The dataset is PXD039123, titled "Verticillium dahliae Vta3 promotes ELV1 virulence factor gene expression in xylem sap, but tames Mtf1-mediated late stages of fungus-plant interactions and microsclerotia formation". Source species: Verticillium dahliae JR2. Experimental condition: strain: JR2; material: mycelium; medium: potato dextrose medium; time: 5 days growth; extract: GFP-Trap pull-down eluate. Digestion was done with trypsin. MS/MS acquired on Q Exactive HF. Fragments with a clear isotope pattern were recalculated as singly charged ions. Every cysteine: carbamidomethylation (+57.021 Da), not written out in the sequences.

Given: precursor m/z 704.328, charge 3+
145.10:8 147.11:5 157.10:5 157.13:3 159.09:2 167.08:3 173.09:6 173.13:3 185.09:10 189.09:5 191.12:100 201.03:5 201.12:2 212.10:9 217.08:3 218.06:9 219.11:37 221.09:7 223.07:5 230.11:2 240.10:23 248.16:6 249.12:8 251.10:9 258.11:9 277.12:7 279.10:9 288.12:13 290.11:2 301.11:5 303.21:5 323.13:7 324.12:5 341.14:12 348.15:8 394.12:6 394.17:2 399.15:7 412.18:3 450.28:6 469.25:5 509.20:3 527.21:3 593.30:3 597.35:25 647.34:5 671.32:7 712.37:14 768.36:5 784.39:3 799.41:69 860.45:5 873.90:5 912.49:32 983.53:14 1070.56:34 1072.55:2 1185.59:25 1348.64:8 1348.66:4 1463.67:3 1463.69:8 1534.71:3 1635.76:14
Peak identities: 147.11 = y1, 303.21 = y2, 450.28 = y3, 597.35 = y4, 712.37 = y5, 799.41 = y6, 912.49 = y7, 983.53 = y8, 1070.56 = y9, 1185.59 = y10, 593.30 = y10^2+, 1348.66 = y11, 1463.69 = y12, 1534.71 = y13, 1635.76 = y14, 219.11 = b2, 348.15 = b3, 873.90 = y15-NH3^2+, 191.12 = a2, 145.10 = internal TA-CO, 173.09 = internal TA, 173.13 = internal IS-CO, 201.12 = internal IS, 212.10 = internal QT-H2O, 230.11 = internal QT, 240.10 = internal EQ-H2O, 249.12 = internal FE-CO, 251.10 = internal DY-CO, 258.11 = internal EQ, 277.12 = internal FE, 279.10 = internal DY, 288.12 = internal TAD, 394.12 = internal DYD
Potential peptides:
#1 AFEQTADYDSAISDFFRK - 0.99
Modified residues: none; Theoretical neutral mass: 2109.9643 Da; Bond coverage: 16 of 17; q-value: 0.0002; Protein match: MGS-like domain-containing protein (BJF96_g4752, A0A2J8CVR0); Residues: 175-192; Organism: Verticillium dahliae; Measured neutral mass: 2109.962 Da; Order not shown by the fragments: A1-F2